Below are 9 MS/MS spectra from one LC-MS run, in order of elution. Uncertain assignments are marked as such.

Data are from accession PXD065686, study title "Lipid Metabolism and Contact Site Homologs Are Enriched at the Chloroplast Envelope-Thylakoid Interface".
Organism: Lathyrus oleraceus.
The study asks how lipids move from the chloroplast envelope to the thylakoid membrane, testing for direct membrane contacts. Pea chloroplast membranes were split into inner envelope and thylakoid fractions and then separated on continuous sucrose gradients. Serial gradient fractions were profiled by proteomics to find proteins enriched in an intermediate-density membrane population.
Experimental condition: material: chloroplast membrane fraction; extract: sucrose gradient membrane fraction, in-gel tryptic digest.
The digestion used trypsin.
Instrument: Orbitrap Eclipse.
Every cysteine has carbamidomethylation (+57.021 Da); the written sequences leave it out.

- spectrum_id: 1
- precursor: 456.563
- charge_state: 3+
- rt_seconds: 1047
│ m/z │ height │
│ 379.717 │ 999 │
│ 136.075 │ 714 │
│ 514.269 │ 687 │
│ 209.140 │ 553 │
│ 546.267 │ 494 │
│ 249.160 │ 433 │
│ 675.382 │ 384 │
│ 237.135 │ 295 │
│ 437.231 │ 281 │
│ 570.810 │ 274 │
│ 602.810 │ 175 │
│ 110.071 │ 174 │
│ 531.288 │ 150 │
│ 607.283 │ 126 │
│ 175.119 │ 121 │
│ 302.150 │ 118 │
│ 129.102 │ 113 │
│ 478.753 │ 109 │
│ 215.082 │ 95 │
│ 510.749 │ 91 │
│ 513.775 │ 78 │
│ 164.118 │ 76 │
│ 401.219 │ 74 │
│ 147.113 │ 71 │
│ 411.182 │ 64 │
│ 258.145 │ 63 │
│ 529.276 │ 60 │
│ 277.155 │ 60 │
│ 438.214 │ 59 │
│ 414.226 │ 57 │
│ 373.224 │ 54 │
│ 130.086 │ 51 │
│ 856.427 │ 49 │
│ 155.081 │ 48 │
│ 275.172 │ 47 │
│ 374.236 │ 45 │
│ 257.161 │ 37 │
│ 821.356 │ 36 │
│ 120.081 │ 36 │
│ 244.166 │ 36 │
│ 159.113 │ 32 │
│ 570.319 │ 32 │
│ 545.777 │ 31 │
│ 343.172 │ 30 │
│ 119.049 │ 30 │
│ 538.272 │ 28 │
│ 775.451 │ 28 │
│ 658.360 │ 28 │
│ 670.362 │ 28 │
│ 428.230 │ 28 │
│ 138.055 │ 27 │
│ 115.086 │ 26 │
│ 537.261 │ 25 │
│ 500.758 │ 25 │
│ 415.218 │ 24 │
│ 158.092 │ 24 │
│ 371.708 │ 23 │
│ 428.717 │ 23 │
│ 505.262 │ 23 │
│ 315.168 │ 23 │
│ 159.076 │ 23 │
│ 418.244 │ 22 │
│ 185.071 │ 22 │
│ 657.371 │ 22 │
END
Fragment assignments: none made
Shortlist: unassigned

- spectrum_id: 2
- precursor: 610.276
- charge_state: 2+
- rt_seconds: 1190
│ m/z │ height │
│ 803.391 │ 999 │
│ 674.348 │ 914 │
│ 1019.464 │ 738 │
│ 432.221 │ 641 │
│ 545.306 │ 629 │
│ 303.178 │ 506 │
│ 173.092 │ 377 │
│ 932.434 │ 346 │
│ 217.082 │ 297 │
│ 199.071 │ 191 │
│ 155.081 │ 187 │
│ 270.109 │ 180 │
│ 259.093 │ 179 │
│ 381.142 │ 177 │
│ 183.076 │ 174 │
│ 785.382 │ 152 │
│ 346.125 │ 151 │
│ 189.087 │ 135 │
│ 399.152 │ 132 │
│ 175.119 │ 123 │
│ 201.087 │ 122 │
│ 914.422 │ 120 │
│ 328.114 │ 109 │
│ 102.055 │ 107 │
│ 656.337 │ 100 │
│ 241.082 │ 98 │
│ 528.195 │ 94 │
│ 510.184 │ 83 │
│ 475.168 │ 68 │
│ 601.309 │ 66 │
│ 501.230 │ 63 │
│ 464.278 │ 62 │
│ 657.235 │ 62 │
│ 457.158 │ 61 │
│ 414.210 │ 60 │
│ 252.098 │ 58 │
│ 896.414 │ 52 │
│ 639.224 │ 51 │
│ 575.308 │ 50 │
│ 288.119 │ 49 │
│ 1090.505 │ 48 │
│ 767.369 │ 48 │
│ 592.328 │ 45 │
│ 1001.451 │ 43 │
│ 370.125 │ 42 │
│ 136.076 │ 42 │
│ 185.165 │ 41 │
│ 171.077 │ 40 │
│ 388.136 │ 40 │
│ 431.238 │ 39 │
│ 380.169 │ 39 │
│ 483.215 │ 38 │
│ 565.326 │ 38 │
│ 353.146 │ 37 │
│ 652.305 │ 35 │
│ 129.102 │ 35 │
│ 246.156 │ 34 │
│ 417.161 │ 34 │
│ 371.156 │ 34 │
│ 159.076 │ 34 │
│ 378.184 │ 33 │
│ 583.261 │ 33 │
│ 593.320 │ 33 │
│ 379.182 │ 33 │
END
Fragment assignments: none made
Shortlist: no reliable match

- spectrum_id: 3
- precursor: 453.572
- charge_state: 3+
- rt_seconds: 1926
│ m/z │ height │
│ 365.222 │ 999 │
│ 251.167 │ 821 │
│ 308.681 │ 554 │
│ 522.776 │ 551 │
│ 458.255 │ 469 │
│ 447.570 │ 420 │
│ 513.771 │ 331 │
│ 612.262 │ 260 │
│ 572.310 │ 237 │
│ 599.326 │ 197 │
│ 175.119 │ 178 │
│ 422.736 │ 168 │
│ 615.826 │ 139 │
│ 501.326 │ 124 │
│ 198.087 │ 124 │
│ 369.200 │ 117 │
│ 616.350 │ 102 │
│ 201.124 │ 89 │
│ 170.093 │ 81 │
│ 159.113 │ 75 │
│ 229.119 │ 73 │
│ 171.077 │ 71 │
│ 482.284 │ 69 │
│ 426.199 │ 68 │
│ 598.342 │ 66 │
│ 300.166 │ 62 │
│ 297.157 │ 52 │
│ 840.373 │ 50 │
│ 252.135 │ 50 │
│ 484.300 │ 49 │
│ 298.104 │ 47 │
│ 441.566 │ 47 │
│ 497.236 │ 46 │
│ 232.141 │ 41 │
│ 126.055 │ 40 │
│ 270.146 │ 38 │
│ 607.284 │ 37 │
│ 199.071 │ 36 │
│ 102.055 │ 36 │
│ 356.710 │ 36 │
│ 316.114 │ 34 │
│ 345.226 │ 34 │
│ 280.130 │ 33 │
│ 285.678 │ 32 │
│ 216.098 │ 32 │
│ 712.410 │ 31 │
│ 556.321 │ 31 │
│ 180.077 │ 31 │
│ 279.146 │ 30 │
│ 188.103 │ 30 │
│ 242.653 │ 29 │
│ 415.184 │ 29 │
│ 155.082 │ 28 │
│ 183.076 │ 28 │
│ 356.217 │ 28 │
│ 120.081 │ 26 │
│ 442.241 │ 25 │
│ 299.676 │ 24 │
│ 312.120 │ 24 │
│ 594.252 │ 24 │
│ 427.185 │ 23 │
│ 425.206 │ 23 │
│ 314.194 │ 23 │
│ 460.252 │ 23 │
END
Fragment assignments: none made
Shortlist: no peptide assigned

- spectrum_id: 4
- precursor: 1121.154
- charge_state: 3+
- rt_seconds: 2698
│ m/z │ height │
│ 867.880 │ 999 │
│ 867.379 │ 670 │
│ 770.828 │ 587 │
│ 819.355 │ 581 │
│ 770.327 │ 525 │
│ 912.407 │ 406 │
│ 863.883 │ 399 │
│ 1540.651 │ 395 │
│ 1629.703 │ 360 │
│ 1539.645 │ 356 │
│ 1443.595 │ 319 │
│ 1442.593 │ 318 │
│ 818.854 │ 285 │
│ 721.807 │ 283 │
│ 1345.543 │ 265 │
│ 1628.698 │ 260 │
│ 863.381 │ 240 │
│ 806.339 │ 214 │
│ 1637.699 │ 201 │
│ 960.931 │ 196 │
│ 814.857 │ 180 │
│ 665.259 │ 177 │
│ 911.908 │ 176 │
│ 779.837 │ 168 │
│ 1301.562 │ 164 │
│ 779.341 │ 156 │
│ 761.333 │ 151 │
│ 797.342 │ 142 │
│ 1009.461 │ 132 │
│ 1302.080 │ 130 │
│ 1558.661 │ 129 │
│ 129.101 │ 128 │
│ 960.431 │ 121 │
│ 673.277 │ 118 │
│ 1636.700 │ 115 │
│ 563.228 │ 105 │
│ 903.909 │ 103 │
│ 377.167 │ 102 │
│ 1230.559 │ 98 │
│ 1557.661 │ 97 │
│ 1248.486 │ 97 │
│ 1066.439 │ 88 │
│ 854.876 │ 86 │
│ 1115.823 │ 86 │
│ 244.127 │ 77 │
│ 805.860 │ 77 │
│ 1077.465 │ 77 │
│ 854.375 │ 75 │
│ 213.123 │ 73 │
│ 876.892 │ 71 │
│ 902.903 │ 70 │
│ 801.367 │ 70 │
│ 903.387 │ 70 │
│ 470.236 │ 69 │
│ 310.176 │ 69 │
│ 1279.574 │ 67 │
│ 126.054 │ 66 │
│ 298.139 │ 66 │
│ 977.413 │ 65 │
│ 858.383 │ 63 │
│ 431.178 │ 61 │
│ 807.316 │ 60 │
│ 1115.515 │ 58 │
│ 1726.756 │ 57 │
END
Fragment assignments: none made
Shortlist: unassigned

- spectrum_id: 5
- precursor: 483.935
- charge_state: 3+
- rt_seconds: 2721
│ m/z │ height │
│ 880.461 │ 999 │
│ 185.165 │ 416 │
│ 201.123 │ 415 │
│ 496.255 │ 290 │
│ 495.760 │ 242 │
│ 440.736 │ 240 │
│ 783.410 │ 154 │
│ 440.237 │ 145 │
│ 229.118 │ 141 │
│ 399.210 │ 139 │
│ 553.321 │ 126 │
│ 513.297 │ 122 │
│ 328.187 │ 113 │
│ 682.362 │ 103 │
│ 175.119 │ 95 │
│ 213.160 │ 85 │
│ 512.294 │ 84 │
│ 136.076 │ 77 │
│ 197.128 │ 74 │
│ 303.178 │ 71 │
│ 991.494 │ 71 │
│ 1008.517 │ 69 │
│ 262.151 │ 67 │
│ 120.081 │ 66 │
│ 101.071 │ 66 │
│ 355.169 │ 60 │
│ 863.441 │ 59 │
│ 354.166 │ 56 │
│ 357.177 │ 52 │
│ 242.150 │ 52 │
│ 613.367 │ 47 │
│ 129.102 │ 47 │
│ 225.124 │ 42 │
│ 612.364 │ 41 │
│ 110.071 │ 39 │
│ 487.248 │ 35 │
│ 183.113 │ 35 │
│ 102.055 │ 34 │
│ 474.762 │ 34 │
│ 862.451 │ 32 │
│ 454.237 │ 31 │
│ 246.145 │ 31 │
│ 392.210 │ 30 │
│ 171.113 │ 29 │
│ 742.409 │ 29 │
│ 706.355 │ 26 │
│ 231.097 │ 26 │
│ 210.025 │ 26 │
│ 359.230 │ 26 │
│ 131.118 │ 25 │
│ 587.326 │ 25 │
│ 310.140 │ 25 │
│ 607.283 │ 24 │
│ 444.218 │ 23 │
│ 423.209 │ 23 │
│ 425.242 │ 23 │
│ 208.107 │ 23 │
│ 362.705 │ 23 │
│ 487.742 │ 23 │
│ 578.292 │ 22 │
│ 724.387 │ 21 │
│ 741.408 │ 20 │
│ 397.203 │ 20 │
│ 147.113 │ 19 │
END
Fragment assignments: none made
Shortlist: no reliable match
Some peaks fit a peptide that may have been co-isolated: VLDIQPTEIHQR, 3+, precursor 483.60. Ions: 175.12 -> y1, 213.16 -> b2, 303.18 -> y2, 328.19 -> b3, 440.24 -> y3, 553.32 -> y4, 682.36 -> y5, 783.41 -> y6, 880.46 -> y7, 1008.52 -> y8

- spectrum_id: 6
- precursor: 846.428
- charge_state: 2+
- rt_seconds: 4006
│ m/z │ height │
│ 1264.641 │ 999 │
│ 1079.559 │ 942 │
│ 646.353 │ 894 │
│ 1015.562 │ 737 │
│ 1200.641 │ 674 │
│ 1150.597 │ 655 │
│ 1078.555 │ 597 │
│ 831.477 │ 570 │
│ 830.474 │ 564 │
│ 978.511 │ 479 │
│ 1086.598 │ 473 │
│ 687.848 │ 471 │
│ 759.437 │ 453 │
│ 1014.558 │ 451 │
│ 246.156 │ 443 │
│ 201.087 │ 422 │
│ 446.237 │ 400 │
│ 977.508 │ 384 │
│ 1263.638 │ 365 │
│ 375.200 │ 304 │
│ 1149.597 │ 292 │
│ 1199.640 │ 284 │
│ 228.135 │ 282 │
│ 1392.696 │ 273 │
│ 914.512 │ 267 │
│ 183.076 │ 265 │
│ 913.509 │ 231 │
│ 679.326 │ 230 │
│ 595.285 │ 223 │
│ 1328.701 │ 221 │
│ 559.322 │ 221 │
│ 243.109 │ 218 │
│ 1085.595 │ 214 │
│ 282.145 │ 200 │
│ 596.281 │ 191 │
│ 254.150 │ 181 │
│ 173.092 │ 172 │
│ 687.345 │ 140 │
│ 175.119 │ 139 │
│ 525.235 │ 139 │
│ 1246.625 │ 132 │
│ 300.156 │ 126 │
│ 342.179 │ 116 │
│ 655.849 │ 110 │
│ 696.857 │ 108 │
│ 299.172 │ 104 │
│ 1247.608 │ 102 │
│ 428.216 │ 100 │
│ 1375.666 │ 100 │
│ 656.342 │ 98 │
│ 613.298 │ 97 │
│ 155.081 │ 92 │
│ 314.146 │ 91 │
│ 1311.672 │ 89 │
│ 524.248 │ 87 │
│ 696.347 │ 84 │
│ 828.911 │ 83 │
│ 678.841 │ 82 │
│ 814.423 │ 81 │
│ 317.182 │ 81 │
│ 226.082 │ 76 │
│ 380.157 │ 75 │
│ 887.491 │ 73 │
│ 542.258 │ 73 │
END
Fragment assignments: none made
Shortlist: unidentified

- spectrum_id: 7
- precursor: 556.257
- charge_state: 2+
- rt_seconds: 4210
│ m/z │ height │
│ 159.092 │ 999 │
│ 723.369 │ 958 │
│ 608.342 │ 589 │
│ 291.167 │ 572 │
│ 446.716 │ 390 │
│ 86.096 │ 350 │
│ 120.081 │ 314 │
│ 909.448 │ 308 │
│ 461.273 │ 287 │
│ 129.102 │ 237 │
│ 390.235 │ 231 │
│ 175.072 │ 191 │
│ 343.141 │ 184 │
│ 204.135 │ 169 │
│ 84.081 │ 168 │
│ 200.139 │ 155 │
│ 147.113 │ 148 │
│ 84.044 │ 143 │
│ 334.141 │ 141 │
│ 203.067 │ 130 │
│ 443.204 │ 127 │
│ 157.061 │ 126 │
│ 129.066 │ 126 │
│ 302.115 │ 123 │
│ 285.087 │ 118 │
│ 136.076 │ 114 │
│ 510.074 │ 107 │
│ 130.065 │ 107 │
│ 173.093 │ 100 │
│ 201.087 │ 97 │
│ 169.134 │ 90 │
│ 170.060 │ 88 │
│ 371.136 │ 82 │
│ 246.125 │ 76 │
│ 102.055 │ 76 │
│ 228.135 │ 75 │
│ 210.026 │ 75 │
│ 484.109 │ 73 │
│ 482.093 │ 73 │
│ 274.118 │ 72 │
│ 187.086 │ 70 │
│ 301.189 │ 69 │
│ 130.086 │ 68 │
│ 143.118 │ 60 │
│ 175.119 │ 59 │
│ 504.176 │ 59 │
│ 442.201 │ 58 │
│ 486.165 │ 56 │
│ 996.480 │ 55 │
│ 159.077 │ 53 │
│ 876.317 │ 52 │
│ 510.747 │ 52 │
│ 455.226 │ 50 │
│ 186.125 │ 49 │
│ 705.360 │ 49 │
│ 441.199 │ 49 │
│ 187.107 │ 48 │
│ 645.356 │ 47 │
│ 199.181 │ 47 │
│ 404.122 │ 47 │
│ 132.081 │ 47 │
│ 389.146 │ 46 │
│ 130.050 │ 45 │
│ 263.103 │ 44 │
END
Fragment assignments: none made
Shortlist: unidentified

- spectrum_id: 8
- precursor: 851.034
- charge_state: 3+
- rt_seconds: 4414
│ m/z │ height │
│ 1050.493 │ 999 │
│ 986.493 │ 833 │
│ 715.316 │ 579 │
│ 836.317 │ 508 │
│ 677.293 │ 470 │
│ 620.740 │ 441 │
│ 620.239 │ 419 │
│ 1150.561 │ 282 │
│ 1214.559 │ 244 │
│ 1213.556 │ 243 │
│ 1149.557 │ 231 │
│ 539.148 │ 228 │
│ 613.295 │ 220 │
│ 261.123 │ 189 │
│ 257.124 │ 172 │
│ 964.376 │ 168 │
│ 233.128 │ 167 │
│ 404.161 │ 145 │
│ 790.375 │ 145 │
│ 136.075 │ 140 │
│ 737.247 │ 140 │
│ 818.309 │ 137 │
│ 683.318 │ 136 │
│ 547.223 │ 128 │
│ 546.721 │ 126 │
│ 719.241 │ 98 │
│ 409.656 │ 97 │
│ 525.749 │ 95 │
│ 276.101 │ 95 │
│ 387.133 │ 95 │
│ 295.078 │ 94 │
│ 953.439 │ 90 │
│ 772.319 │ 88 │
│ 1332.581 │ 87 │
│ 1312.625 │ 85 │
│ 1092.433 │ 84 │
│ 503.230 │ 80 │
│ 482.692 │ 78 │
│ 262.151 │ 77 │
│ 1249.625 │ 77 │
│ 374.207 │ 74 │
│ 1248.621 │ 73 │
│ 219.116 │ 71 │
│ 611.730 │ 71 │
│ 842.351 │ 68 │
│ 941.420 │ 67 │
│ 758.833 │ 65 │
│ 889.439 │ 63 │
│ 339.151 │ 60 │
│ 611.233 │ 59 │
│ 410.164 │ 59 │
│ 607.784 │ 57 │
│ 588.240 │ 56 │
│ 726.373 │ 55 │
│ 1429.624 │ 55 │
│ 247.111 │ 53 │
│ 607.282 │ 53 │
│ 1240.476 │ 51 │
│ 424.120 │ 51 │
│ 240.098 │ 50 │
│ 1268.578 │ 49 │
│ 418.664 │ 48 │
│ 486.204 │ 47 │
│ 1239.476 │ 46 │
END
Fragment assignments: none made
Shortlist: no confident match

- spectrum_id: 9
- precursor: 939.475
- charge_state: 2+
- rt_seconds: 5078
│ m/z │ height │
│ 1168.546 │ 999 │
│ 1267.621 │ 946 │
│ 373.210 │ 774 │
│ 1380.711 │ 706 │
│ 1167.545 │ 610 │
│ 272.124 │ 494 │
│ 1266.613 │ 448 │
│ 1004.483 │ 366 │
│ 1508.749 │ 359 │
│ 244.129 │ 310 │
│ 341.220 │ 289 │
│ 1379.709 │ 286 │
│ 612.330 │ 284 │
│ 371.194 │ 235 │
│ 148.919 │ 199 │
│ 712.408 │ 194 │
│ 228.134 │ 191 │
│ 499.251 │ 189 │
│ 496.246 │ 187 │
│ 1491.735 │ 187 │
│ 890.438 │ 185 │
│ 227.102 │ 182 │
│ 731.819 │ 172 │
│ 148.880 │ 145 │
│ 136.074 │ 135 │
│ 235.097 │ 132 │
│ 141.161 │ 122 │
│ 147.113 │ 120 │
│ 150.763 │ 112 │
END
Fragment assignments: none made
Shortlist: unknown